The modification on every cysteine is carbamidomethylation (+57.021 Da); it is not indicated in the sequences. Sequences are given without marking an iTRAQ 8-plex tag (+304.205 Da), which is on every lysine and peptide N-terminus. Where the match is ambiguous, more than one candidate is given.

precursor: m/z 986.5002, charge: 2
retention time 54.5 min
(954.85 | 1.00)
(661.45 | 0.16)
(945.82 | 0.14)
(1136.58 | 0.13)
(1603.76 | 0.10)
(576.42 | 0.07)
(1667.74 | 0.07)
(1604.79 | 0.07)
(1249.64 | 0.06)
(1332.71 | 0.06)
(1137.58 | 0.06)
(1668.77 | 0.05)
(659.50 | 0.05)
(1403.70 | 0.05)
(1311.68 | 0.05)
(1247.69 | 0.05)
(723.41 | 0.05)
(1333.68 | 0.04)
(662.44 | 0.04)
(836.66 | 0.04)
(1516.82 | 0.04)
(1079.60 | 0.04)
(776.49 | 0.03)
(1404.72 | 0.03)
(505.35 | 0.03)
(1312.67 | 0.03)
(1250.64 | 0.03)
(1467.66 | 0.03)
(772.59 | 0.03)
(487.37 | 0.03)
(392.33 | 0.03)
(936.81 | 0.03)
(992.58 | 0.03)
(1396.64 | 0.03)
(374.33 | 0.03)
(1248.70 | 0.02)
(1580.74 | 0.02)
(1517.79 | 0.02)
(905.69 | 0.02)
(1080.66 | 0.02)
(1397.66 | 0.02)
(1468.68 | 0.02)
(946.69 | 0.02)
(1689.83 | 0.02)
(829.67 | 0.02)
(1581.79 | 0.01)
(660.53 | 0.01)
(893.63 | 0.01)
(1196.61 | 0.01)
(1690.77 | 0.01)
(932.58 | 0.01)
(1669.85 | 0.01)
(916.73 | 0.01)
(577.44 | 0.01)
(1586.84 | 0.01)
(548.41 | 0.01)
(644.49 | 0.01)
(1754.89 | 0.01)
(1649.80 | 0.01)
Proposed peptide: SLAM[Oxidation]LGSSEDNTALSR
Probability correct: 0.99
Mods: oxidation on M4
Calculated mass: 1970.9886 Da
Share of listed intensity explained: 33%
Bond coverage: 9 of 15
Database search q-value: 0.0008
Order not shown by the fragments: S8-E9, N11-R16
Annotated peaks:
392.33: b1
487.37: b2-18
505.35: b2
548.41: a3
576.42: b3
577.44: b3 13C
661.45: y6
662.44: y6 13C
723.41: b4
776.49: y7
836.66: b5
992.58: y9
1079.60: y10
1080.66: y10 13C
1136.58: y11
1137.58: y11 13C
1249.64: y12
1250.64: y12 13C
1311.68: b10
1312.67: b10 13C
1396.64: y13
1397.66: y13 13C
1467.66: y14
1468.68: y14 13C

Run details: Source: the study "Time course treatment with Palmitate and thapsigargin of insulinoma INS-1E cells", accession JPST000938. The analysed material came from Rattus rattus. Sample details: material: INS-1E insulinoma cells; strain: INS-1E. For digestion, trypsin was used. Fragmentation: CID; instrument: LTQ Orbitrap Velos. Fragment masses are of low resolution, good to about 0.5 m/z.